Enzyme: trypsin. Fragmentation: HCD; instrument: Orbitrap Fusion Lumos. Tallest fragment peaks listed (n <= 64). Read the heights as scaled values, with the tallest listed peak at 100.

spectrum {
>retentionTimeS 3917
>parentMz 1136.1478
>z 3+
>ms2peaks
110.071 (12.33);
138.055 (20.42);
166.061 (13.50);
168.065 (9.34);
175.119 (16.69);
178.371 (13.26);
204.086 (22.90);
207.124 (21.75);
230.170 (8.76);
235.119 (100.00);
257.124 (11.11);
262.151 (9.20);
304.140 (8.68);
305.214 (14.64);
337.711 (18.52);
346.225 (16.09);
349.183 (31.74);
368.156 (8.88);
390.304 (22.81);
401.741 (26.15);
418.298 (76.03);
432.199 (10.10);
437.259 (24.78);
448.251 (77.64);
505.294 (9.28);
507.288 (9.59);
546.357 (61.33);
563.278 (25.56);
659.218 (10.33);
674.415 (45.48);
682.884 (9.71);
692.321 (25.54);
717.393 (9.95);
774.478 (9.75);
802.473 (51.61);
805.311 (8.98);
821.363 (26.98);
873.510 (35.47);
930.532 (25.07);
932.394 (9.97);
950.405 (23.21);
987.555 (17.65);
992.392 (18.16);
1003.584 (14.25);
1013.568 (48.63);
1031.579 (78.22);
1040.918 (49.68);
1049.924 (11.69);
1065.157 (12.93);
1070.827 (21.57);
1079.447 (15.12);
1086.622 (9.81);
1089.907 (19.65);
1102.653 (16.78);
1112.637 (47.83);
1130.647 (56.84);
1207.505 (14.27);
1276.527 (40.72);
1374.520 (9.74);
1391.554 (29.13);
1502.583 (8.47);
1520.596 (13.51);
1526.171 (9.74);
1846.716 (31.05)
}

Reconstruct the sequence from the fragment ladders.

Precursor m/z = 1136.1478, charge = 3+, neutral mass = 3405.422 Da.

y series read C-terminus first; origin at water plus a proton (19.018):
y1 175.119: +156.101 = R
y2 262.151: +87.032 = S
y3 349.183: +87.032 = S
y4 448.251: +99.068 = V
y5 563.278: +115.027 = D
y6 692.321: +129.043 = E
y7 821.363: +129.042 = E
y8 950.405: +129.042 = E
y9 1079.447: +129.042 = E
y10 1207.505: +128.058 = Q
MH+ exceeds the last y ion by 2198.92, corresponding to a stretch of undetermined residues

b ladder from the N-terminus, baseline proton = 1.007:
b1 418.298: +417.291 = L/I with the terminal +304.21
b2 546.357: +128.059 = Q
b3 674.415: +128.058 = Q
b4 802.473: +128.058 = Q
b5 873.510: +71.037 = A
b6 930.532: +57.022 = G
b7 1031.579: +101.047 = T
b8 1130.647: +99.068 = V

b 1130.647 plus y 1207.505 differs from the neutral mass plus two protons by 1069.28 = a stretch of undetermined residues

Sequence with mass gaps: [TMTpro]-LQQQAGTV(1069.28 Da)QEEEEDVSSR. Read L as L or I.

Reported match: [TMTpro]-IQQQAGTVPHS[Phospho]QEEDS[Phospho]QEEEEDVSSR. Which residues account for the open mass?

1069.28 = PHS[Phospho]QEEDS[Phospho] (calculated 1069.279)
Its calculated mass is 3405.421 Da, and the precursor gives 3405.422.

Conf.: confident
Peak identities: y1 +R 175.119; y2 +S 262.151; y3 +S 349.183; y4 +V 448.251; y5 +D 563.278; y6 +E 692.321; y7 +E 821.363; y8 +E 950.405; y9 +E 1079.447; y10 +Q 1207.505; b1 +[TMTpro]-I 418.298; b2 +Q 546.357; b3 +Q 674.415; b4 +Q 802.473; b5 +A 873.510; b6 +G 930.532; b7 +T 1031.579; b8 +V 1130.647; b10++ +PH 682.884; y8-H2O 932.394; y11-H3PO4 1276.527; y12-H3PO4 1391.554; y13-H3PO4 1520.596; y18-H3PO4++ 1089.907; b7-H2O 1013.568; b8-H2O 1112.637; b11-H3PO4++ 717.393; a1 390.304; a4 774.478; a7 1003.584; a8 1102.653; int. PH-CO 207.124; int. PH 235.119; int. QQ 257.124; int. PHS[Phospho]QE 659.218; immonium H 110.071; intact tag 305.214